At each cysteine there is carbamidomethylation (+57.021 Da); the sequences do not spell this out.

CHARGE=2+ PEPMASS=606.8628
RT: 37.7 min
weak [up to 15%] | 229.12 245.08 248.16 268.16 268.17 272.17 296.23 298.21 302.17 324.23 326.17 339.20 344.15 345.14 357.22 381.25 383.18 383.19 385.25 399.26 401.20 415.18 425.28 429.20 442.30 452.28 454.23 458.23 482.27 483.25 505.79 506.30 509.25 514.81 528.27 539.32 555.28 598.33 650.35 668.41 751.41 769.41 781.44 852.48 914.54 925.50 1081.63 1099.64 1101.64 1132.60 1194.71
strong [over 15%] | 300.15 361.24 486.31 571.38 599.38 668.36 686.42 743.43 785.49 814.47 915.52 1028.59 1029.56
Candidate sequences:
- IALTAGDPLLTK (high, 99%)
Modifications: none
Chemical formula: C55H97N13O17
Matched intensity: 59%
Bonds covered: 9 of 11
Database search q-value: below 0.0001
Organism: Caulobacter vibrioides
Fragment annotation:
* 248.16 = y2+
* 298.21 = b3+
* 324.23 = int PLL
* 326.17 = int DPL
* 357.22 = int ALTA
* 361.24 = y3+
* 381.25 = b4-H2O+
* 383.19 = int GDPL
* 399.26 = b4+
* 425.28 = int PLLT
* 452.28 = b5-H2O+
* 505.79 = y10-H2O++
* 506.30 = y10-H2O++ iso1
* 514.81 = y10++
* 571.38 = y5+
* 686.42 = y6+
* 743.43 = y7+
* 814.47 = y8+
* 852.48 = b9+
* 915.52 = y9+
* 1028.59 = y10+
* 1081.63 = y11-H2O+
* 1099.64 = y11+
Probably co-isolated: ALDEVSLTIPR [z=2] - y2+ 272.17, b3+ 300.15, y3+ 385.25, b4+ 429.20, y4+ 486.31, b5+ 528.27, y5+ 599.38, y7+ 785.49, y8+ 914.54, y9+ 1029.56

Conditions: Sample origin: Caulobacter vibrioides NA1000. Sample details: strain: NA1000; material: whole cells. The sample was digested using trypsin. Data were collected on timsTOF Pro.